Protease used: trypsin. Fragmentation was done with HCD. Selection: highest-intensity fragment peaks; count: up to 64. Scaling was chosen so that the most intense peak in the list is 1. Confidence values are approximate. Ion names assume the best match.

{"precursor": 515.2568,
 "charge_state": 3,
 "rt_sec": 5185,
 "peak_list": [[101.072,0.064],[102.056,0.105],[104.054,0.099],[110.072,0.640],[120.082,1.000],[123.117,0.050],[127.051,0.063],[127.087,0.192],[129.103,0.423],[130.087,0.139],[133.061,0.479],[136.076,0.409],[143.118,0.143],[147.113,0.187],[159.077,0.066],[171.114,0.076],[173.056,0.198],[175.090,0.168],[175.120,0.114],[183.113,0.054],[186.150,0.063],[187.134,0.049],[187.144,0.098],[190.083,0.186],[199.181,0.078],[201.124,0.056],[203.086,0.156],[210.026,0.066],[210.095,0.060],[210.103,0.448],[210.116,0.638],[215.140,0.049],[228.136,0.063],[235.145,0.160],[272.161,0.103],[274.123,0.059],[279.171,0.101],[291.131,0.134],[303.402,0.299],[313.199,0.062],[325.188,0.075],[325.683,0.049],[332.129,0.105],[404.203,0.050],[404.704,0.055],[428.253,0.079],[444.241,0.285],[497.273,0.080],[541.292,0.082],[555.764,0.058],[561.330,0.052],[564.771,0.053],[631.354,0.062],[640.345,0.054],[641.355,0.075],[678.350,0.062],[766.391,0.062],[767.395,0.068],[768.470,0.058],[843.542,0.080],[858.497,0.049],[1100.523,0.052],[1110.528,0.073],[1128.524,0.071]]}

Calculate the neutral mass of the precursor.
Applying (m/z − 1.00728) × 3 yields 1542.749 Da.

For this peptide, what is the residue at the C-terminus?
Leucine or isoleucine (L/I).

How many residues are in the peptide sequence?
Residue count: 13.

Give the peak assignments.
immonium E 102.06 | immonium M 104.05 | immonium H 110.07 | immonium F 120.08 | immonium Y 136.08 | y2 279.17 | b3 313.20 | b7++ 404.20 | b4 444.24 | b5 541.29 | b10-H2O++ 555.76 | b10++ 564.77 | b6 678.35 | y9 1100.52 | b10-H2O 1110.53 | b10 1128.52

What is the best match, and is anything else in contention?
RGVMPHEYASHFI
ID confidence: confident, 99%

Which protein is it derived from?
FI20020p1 (Nt5c, A1Z7V9), residues 536 to 548 (shared; other genes: 2).

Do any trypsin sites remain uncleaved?
Count: 1. Location: after R1.